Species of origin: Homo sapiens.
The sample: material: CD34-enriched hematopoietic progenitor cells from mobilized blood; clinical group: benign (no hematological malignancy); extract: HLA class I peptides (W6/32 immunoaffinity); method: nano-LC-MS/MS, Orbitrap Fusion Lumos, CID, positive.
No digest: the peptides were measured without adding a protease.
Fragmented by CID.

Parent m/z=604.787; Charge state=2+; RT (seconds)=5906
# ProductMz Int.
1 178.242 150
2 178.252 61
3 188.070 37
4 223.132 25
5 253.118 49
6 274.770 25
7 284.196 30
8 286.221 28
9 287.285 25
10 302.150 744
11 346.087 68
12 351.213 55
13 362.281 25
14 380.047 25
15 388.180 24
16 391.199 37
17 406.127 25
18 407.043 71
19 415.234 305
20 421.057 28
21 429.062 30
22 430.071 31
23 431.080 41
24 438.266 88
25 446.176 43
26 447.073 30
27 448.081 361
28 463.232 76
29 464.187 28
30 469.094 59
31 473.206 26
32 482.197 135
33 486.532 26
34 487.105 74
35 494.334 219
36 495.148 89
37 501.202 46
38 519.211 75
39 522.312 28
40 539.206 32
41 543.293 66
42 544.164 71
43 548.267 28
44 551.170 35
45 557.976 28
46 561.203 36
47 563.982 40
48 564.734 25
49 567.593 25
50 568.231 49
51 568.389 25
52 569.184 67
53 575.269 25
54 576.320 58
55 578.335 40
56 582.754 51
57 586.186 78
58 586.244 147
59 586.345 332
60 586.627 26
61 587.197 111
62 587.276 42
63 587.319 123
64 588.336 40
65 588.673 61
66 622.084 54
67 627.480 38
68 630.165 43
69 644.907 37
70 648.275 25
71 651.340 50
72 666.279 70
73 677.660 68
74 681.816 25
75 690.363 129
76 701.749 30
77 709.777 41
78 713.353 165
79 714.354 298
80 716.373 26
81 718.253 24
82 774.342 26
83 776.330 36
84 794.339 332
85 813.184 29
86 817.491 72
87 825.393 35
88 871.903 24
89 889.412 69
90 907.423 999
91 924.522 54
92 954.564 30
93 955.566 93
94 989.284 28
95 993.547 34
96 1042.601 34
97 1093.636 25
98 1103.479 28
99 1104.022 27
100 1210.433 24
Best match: EEM(ox)IFQIPW
Conf.: very high, 99%
Modifications: oxidation on M3 | Bond coverage: 5 of 8 | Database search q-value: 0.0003 | Protein: Interferon regulatory factor 1 (IRF1, P10914) | Taxon: Homo sapiens | Observed mass: 1207.559 Da | Stretches of unproven order: E1-M3, P8-W9
Assigned peaks: 907.423 [b7] | 302.150 [y2] | 794.339 [b6] | 415.234 [y3] | 690.363 [y5] | 519.211 [b4] | 666.279 [b5] | 889.412 [b7-H2O] | 543.293 [y4] | 501.202 [b4-H2O] | 776.330 [b6-H2O] | 648.275 [b5-H2O] | 406.127 [b3]